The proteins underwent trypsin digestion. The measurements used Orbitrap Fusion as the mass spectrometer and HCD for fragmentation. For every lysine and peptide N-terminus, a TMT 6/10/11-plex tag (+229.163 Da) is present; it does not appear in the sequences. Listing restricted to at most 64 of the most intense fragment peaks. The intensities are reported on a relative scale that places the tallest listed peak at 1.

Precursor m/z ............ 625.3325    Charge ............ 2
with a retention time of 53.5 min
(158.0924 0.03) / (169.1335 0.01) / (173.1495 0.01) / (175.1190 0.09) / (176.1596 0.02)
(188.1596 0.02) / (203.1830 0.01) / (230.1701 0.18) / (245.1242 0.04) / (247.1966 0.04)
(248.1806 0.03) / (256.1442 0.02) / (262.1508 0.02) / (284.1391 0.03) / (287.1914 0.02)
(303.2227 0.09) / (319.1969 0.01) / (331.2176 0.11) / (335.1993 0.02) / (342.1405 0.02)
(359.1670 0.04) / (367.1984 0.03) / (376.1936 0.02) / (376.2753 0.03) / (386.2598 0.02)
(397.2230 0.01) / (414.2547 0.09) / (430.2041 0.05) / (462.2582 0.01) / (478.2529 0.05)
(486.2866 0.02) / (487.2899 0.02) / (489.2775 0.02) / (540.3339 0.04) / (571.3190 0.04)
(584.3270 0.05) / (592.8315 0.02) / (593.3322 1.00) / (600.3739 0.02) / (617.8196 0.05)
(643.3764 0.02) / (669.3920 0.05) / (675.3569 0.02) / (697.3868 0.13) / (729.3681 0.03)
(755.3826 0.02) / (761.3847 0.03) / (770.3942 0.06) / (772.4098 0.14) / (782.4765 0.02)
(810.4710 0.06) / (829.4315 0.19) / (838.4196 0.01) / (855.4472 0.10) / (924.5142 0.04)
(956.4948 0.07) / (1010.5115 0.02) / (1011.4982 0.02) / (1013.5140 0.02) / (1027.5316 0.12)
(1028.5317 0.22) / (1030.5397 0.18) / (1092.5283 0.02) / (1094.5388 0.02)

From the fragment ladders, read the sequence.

The precursor at m/z 625.3325 with charge 2+ has a neutral mass of 1248.650 Da.

y series | from C-terminus | start H2O + H+ (19.018):
y1 175.1190: +156.1012 = R
y2 262.1508: +87.0318 = S
y3 376.1936: +114.0428 = N
y4 489.2775: +113.0839 = L/I
y5 675.3569: +186.0794 = W
y6 772.4098: +97.0529 = P
MH+ - last y ion: 477.25 = a mass that would fit M(+15.99) + T, after taking off the terminal +229.16

Reading from the N-terminal end, the b series starts at a proton (1.007):
b1 331.2176: +330.2103 = T with the terminal +229.16
b2 478.2529: +147.0353 = M(+15.99)
b4 761.3847: +283.1318 = a mass that would fit P + W

The spectrum is assigned to TM[+15.9949]PWLNSR, calculated mass 1248.649 Da. Telling L from I takes more than these masses.

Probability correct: 0.99
Assigned peaks:
mz,ion
175.1190,y1+
262.1508,y2+
376.1936,y3+
489.2775,y4+
675.3569,y5+
772.4098,y6+
331.2176,b1+
478.2529,b2+
761.3847,b4+
158.0924,y1-NH3+
245.1242,y2-NH3+
359.1670,y3-NH3+
755.3826,y6-NH3+
855.4472,y7-CH4SO+
414.2547,b2-CH4SO+
697.3868,b4-CH4SO+
810.4710,b5-CH4SO+
924.5142,b6-CH4SO+
303.2227,a1+
593.3322,parent-CH4SO++
230.1701,tag ion